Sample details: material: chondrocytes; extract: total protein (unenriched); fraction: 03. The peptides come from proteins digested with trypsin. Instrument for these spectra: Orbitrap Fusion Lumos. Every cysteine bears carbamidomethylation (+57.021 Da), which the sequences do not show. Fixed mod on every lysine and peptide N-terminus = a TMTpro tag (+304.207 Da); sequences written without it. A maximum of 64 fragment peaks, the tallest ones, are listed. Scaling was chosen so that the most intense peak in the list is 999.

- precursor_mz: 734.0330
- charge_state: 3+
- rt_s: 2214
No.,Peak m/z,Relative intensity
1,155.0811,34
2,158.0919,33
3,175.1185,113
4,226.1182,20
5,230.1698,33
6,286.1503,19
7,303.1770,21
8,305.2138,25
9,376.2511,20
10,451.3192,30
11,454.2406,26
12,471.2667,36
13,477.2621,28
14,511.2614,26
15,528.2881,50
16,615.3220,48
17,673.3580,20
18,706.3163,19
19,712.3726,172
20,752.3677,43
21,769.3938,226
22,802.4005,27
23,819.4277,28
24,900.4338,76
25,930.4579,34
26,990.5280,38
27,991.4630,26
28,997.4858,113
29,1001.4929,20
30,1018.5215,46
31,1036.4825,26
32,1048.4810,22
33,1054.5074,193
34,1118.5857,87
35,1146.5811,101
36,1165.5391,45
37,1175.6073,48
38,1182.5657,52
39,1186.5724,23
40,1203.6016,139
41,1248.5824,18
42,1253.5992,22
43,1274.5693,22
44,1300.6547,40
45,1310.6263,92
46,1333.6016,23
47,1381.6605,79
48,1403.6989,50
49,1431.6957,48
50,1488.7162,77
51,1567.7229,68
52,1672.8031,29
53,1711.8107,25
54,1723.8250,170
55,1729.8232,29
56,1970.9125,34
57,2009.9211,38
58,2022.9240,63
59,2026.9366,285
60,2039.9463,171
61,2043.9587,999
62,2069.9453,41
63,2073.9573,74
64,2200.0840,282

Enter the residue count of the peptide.
Its length is 21 residues.

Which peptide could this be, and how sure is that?
GDRGEAGAQGPMGPSGPAGAR 99%

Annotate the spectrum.
y1 (175.1185), y3 (303.1770), y5 (471.2667), y6 (528.2881), y7 (615.3220), y8 (712.3726), y9 (769.3938), y10 (900.4338), y11 (997.4858), y12 (1054.5074), y13 (1182.5657), y14 (1253.5992), y15 (1310.6263), y16 (1381.6605), y18 (1567.7229), y19 (1723.8250), b2 (477.2621), b5 (819.4277), b8 (1018.5215), b9 (1146.5811), b10 (1203.6016), b11 (1300.6547), b12 (1431.6957), b13 (1488.7162), b15 (1672.8031), b16 (1729.8232), y1-17 (158.0919), y3-17 (286.1503), y5-17 (454.2406), y6-17 (511.2614), y9-17 (752.3677), y13-17 (1165.5391), b4-17 (673.3580), b5-17 (802.4005), b7-17 (930.4579), b8-17 (1001.4929), b10-17 (1186.5724), b16-18 (1711.8107), a8 (990.5280), a9 (1118.5857), a10 (1175.6073), a12 (1403.6989), precursor (2200.0840), internal GP (155.0811), internal GPA (226.1182), cleaved tag (305.2138)

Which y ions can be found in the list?
y1, y3, y5, y6, y7, y8, y9, y10, y11, y12, y13, y14, y15, y16, y18 and y19.

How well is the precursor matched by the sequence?
Compared with the calculated m/z (734.0331), the error amounts to -0.2 ppm.

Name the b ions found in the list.
b2, b5, b8, b9, b10, b11, b12, b13, b15 and b16.

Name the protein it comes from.
Collagen alpha-1(II) chain (Col2a1, P28481), residues 1086 to 1106.